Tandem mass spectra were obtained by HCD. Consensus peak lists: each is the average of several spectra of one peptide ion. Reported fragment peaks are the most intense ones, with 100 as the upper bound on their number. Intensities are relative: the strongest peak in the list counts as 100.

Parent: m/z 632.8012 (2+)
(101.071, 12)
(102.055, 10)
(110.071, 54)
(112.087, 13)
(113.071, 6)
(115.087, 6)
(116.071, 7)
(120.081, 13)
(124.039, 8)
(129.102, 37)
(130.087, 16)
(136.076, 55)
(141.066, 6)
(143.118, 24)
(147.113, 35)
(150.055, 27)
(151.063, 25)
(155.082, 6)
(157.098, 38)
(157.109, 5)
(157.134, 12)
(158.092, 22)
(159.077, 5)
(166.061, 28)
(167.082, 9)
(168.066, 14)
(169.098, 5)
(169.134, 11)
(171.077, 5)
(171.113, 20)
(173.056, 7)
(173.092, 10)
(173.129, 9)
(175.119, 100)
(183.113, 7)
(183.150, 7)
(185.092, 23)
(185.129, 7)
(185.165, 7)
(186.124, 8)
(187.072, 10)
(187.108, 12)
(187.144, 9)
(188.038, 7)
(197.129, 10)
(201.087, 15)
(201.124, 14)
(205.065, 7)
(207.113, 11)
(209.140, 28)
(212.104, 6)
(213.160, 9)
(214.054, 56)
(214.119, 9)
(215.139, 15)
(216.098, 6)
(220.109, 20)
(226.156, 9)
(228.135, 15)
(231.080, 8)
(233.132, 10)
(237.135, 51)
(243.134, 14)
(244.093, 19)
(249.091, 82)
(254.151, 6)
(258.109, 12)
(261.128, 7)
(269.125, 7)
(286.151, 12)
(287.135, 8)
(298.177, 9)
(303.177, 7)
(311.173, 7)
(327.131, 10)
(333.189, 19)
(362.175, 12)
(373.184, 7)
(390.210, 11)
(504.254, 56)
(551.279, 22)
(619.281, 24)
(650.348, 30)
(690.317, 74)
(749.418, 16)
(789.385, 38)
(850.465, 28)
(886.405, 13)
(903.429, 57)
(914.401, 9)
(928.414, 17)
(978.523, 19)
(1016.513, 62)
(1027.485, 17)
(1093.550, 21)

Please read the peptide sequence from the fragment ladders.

The 2+ precursor at m/z 632.8012 corresponds to a neutral mass of 1263.588 Da.

Reading from the C-terminal end, the y series starts at water plus a proton (19.018):
y1 175.119: +156.101 = R
y 303.177: +128.058 = a gap that could be Q, or A + G
y 390.210: +87.033 = S
y 504.254: +114.044 = N
y 619.281: +115.027 = D
y 690.317: +71.036 = A
y 789.385: +99.068 = V
y 903.429: +114.044 = N
y 1016.513: +113.084 = L/I
From the last y ion up to MH+: 248.08 = a gap that could be M(+15.99) + T

Reading the b ions from the N-terminus, with a proton (1.007) as the start:
b2 249.091: +248.084 = a gap that could be M(+15.99) + T
b3 362.175: +113.084 = L/I

From these steps alone: [gap 248.084]LNVADNS[gap 128.058]R. L = Leu or Ile.

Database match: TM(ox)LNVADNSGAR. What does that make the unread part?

248.084 Da is TM(ox), whose residues add up to 248.083.
128.058 Da is GA, whose residues add up to 128.059.
Its calculated mass is 1263.588 Da, and the precursor gives 1263.588.

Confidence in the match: 99%
Peak identities: imm. R-17 = 112.087 | y1-18 = 157.109 | y1-17 = 158.092 | y1 = 175.119 | b2-64 = 185.092 | int(SGA) = 216.098 | b2-18 = 231.080 | b2 = 249.091 | y3-17 = 286.151 | b3-64 = 298.177 | y3 = 303.177 | b3 = 362.175 | y4-17 = 373.184 | y4 = 390.210 | y5 = 504.254 | y6 = 619.281 | y7 = 690.317 | y8 = 789.385 | y9-17 = 886.405 | y9 = 903.429 | y10 = 1016.513